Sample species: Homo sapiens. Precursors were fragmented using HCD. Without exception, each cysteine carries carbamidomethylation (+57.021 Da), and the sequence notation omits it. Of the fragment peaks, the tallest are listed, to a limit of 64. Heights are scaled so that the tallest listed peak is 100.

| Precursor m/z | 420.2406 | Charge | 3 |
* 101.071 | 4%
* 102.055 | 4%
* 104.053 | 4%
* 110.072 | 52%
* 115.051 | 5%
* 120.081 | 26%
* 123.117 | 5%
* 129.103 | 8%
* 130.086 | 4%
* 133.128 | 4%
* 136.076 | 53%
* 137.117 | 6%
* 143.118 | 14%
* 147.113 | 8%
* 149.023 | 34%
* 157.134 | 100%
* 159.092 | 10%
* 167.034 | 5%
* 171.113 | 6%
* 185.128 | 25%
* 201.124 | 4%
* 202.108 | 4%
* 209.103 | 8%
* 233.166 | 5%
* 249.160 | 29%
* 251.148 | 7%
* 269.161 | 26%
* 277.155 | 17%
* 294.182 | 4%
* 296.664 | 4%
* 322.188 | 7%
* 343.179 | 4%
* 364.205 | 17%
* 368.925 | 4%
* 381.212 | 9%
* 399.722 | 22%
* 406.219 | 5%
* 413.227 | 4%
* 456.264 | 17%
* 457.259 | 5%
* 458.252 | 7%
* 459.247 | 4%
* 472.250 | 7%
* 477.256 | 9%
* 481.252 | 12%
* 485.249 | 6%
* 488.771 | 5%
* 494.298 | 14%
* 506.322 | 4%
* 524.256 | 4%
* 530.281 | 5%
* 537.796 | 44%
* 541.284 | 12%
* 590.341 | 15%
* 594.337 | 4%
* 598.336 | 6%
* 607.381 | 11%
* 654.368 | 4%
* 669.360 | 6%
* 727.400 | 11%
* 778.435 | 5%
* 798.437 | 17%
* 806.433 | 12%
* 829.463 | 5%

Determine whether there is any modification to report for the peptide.
None to report.

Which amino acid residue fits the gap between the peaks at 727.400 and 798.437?
The difference is 71.037, which corresponds to alanine (A), residue mass 71.037.

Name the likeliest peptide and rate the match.
ALYLAHLAHHL
Reliability: 0.99

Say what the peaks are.
- 157.134: a2
- 136.076: Imm-Y
- 110.072: Imm-H
- 537.796: y9²⁺
- 249.160: int(LY-CO)
- 269.161: y2
- 185.128: b2
- 399.722: y7²⁺
- 798.437: y7
- 364.205: y6²⁺
- 456.264: y8²⁺
- 277.155: int(LY)
- 590.341: y5
- 727.400: y6
- 477.256: y4
- 209.103: int(AH)
- 251.148: y2-H2O
- 322.188: int(LAH)
- 485.249: int(YLAH)
- 406.219: y3
- 459.247: y4-H2O
- 594.337: y10²⁺

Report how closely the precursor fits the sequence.
Against the calculated m/z of 420.2400, the error is +1.4 ppm.

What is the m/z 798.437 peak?
The peak at m/z 798.437 comes from y7, that is, the last 7 residues (AHLAHHL), charge 1+.

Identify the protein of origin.
Nucleolar protein 6 (NOL6, Q9H6R4), residues 204 to 214.

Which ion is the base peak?
m/z 157.134 is identified as a2, representing the first 2 residues (AL), charge 1+, minus CO.